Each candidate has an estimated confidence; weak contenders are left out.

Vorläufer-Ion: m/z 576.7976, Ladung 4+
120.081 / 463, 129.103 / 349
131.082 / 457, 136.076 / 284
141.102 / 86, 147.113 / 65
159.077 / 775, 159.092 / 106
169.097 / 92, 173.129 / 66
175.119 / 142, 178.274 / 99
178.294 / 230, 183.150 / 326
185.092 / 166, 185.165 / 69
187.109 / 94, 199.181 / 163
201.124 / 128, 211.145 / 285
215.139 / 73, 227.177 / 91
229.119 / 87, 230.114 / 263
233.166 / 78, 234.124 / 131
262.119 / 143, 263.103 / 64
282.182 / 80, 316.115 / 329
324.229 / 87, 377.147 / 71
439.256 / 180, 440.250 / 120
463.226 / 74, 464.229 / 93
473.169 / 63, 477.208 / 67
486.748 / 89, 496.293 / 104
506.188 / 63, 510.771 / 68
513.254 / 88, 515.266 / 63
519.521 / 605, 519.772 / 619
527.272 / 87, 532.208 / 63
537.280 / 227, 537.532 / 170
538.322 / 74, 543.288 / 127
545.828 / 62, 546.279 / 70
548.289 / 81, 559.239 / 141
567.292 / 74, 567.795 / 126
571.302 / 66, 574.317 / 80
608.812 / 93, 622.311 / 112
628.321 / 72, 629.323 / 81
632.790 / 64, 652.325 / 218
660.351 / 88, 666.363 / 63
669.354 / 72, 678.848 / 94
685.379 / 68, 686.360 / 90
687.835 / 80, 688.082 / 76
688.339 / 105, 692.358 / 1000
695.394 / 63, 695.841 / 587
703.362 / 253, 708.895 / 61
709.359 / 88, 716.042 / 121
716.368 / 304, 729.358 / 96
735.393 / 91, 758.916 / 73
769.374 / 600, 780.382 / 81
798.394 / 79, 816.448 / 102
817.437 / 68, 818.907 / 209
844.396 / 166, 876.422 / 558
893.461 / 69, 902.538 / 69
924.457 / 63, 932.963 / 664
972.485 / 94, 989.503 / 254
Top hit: SAAPLLDVFSSMLKDTTSQHR
Reliability: 99%
Theoretical neutral mass: 2303.1580 Da
Precursor mass error: +1.4 ppm
Backbone bonds with an ion: 18 of 20
Stretches of unproven order: S1-A2, Q19-H20
Fragment ions: 120.081 [Imm-F]; 131.082 [a2]; 141.102 [int AP-CO]; 159.077 [b2]; 169.097 [int AP]; 175.119 [y1]; 183.150 [int PL-CO]; 199.181 [int LL-CO]; 201.124 [int LD-CO]; 211.145 [int PL]; 227.177 [int LL]; 229.119 [int LD]; 230.114 [b3]; 282.182 [int APL]; 324.229 [int PLL]; 439.256 [int PLLD]; 440.250 [b5]; 464.229 [y12³⁺]; 486.748 [y8²⁺]; 513.254 [y13³⁺]; 519.521 [y18⁴⁺]; 519.772 [y18⁴⁺ isotope]; 527.272 [y4]; 537.280 [y19⁴⁺]; 537.532 [y19⁴⁺ isotope]; 538.322 [int PLLDV]; 543.288 [y9²⁺]; 546.279 [y14³⁺]; 608.812 [y10²⁺]; 622.311 [y16³⁺]; 628.321 [y5]; 652.325 [y11²⁺]; 692.358 [y18³⁺]; 695.841 [y12²⁺]; 716.042 [y19³⁺]; 729.358 [y6]; 769.374 [y13²⁺]; 818.907 [y14²⁺]; 844.396 [y7]; 876.422 [y15²⁺]; 924.457 [b18-NH3²⁺]; 932.963 [b18²⁺]; 972.485 [y8]; 989.503 [y17²⁺]

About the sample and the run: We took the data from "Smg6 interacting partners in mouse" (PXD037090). organism=Mus musculus. Conditions of this sample: material: chromatoid body from testis; genotype: control (Smg6 floxed, Ngn3-Cre negative); extract: DDX4 immunoprecipitation (chromatoid body isolation). The protease here was trypsin. MS2 spectra: HCD, acquired on LTQ Orbitrap Elite.